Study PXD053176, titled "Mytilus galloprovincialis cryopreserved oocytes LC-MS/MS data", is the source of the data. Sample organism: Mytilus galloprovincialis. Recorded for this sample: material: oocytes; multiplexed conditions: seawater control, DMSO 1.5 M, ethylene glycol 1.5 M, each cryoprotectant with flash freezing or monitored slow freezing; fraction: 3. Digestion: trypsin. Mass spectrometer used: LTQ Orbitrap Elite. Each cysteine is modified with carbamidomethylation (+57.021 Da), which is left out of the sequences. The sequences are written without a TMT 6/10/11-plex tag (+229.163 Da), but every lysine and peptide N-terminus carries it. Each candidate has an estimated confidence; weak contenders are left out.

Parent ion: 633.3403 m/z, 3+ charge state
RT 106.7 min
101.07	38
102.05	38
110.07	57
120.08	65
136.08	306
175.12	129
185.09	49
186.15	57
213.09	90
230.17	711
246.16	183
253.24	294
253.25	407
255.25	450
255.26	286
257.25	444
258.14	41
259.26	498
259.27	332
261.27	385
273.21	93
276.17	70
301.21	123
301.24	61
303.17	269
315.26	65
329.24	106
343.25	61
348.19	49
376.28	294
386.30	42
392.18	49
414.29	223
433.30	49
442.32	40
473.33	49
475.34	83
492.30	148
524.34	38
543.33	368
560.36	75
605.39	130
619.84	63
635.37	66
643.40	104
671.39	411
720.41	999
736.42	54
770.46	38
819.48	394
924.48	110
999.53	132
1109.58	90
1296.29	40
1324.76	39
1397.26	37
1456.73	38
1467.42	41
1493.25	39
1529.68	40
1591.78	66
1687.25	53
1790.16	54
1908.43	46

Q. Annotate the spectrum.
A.
y1 +K	376.28
y2 +V	475.34
y3 +C	635.37
y4 +T	736.42
b1 +A	301.21
b2 +I	414.29
b3 +E	543.33
b4 +Q	671.39
b5 +V	770.46
b7 +ND	999.53
a1	273.21
a2	386.30
a4	643.40
immonium Q	101.07
immonium E	102.05
immonium Y	136.08
intact tag	230.17

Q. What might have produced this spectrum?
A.
1) AIEQVNDYTCVK (confidence 99%)

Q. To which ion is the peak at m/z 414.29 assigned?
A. m/z 414.29: b2, the first 2 residues (AI), charge 1+.

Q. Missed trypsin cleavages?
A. Zero missed sites.